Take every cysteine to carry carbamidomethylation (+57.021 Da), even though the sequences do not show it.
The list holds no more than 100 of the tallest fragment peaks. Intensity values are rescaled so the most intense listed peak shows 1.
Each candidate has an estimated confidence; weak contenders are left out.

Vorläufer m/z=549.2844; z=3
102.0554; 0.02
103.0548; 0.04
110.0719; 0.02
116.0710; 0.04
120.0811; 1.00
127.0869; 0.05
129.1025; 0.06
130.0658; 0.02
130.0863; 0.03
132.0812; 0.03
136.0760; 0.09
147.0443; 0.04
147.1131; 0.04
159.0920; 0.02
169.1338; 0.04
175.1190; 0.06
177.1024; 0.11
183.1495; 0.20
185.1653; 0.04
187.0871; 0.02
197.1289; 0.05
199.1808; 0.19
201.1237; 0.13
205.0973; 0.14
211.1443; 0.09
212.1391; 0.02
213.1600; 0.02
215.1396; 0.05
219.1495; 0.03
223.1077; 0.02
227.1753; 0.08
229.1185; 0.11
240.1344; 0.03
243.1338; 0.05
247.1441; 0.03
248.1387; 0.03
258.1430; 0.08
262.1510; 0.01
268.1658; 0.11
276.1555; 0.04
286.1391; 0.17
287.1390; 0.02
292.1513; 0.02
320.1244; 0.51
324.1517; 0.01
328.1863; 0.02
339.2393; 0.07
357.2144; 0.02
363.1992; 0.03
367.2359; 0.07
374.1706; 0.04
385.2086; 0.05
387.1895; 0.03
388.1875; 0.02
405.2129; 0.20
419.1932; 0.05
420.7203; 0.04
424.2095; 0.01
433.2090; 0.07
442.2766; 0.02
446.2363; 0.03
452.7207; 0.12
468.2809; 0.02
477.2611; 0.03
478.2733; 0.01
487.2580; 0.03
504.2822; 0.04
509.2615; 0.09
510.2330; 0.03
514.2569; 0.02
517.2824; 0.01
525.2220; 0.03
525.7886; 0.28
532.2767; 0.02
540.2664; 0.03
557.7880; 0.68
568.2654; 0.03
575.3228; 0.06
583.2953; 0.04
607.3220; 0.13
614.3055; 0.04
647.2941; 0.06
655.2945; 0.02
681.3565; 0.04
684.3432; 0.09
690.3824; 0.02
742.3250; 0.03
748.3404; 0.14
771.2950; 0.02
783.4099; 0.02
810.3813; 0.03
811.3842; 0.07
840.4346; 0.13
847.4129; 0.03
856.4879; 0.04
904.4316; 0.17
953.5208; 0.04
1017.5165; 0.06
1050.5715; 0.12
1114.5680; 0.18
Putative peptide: FGDIVPLGVTHM[Oxidation]TSR, 99%
Molecular formula: C72H116N20O22S
Theoretical neutral mass: 1644.8294 Da
Error: +1.2 ppm
Intensity explained: 78%
Cleavages seen: 13 of 14
Order not fixed by the main ion series: F1-G2
Marked peaks:
175.1190 y1
262.1510 y2
363.1992 y3
510.2330 y4
647.2941 y5
324.1517 y5++
748.3404 y6
847.4129 y7
424.2095 y7++
904.4316 y8
452.7207 y8++
1017.5165 y9
509.2615 y9++
1114.5680 y10
557.7880 y10++
607.3220 y11++
205.0973 b2
320.1244 b3
433.2090 b4
532.2767 b5
446.2363 y4-CH4SO
583.2953 y5-CH4SO
292.1513 y5-CH4SO++
684.3432 y6-CH4SO
783.4099 y7-CH4SO
840.4346 y8-CH4SO
420.7203 y8-CH4SO++
953.5208 y9-CH4SO
477.2611 y9-CH4SO++
1050.5715 y10-CH4SO
525.7886 y10-CH4SO++
575.3228 y11-CH4SO++
187.0871 b2-H2O
177.1024 a2
405.2129 a4
504.2822 a5
169.1338 int. VP-CO
183.1495 int. PL-CO
185.1653 int. IV-CO
197.1289 int. VP
201.1237 int. VT
211.1443 int. PL
213.1600 int. IV
229.1185 int. DI
240.1344 int. GVT-H2O
258.1430 int. GVT
268.1658 int. PLG
286.1391 int. GDI
328.1863 int. DIV
367.2359 int. VPLG
385.2086 int. GDIV
468.2809 int. PLGVT
110.0719 imm. H
120.0811 imm. F

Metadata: Biological source: Homo sapiens. Conditions of this sample: method: Q Exactive, LC-MS/MS. Proteolysis: trypsin. The technique used to fragment the peptides was HCD.